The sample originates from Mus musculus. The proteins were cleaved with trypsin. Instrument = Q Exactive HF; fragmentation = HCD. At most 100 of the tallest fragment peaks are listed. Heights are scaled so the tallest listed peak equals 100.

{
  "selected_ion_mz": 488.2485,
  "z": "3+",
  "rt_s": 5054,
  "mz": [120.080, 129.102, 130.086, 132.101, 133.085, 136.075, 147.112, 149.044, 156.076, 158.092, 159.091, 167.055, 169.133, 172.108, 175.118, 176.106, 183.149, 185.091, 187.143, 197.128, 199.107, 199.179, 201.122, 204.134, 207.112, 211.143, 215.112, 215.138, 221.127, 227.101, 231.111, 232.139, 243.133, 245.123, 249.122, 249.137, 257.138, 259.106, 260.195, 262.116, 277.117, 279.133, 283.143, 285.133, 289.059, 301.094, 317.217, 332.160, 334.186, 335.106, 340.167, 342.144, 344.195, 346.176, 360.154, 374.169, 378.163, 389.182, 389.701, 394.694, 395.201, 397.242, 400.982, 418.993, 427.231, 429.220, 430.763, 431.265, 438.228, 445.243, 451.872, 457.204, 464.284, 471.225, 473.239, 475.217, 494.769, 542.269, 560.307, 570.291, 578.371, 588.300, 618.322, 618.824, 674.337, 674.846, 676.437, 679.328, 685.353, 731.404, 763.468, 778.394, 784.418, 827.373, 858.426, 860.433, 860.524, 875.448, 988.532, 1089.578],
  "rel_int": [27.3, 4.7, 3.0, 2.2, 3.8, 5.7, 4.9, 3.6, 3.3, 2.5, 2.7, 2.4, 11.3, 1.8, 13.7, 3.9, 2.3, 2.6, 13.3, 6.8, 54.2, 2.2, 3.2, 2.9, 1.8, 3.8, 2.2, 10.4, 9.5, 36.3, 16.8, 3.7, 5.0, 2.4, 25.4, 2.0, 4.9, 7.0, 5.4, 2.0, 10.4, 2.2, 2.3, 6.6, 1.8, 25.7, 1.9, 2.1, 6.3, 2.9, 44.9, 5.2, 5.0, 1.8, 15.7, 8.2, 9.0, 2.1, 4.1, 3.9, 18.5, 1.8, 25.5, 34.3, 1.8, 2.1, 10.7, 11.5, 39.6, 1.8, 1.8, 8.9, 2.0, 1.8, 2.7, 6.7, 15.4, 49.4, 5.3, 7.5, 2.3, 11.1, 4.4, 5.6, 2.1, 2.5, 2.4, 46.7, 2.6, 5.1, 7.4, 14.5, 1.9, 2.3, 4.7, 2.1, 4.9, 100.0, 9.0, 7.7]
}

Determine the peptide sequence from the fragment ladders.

With a charge of 3+, the precursor at m/z 488.2485 amounts to 1461.724 Da as a neutral molecule.

y ions: C-terminus first, starting mass water plus a proton (19.018):
y1 175.118: +156.100 = R
y2 232.139: +57.021 = G
y3 395.201: +163.062 = Y
y4 542.269: +147.068 = F
y5 679.328: +137.059 = H
y6 778.394: +99.066 = V
y7 875.448: +97.054 = P
y8 988.532: +113.084 = L/I
y9 1089.578: +101.046 = T
How far from the last y ion to MH+? 373.15 = an unread stretch

The b-ion series, read from the N-terminus, with a start of 1.007 (one proton):
b2 227.101: +226.094 = a mass that would fit E + P
b3 374.169: +147.068 = F
b4 475.217: +101.048 = T
b5 588.300: +113.083 = L/I
b6 685.353: +97.053 = P
b7 784.418: +99.065 = V

These singly charged ions give only part of the sequence: <gap 226.094>FTLPVHFYGR. Any L could be I.

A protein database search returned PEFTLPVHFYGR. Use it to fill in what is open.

- PE: calculated 226.095, observed 226.094
The whole peptide comes to 1461.740 Da, against 1461.724 measured.

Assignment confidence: high, 90%
Fragment matches:
mz,ion
875.448,y7
199.107,a2
542.269,y4
679.328,y5
340.167,y5^2
438.228,y7^2
227.101,b2
120.080,Imm-F
249.122,internal FT
395.201,y3
231.111,internal FT-H2O
360.154,internal EFT-H2O
494.769,y8^2
778.394,y6
175.118,y1
187.143,internal TL-CO
169.133,internal PV-CO
588.300,b5
215.138,internal TL
277.117,internal EF
221.127,internal FT-CO
988.532,y8
378.163,internal EFT
457.204,b4-H2O
374.169,b3
1089.578,y9
570.291,b5-H2O
259.106,internal EF-H2O
197.128,internal PV
475.217,b4
285.133,internal HF
334.186,internal PVH
136.075,Imm-Y
618.824,y10^2
560.307,a5
257.138,internal HF-CO
858.426,y7-NH3
389.701,y6^2
211.143,internal LP
232.139,y2
685.353,b6
158.092,y1-NH3
183.149,internal LP-CO
215.112,y2-NH3
674.337,y11-H2O^2
784.418,b7
346.176,a3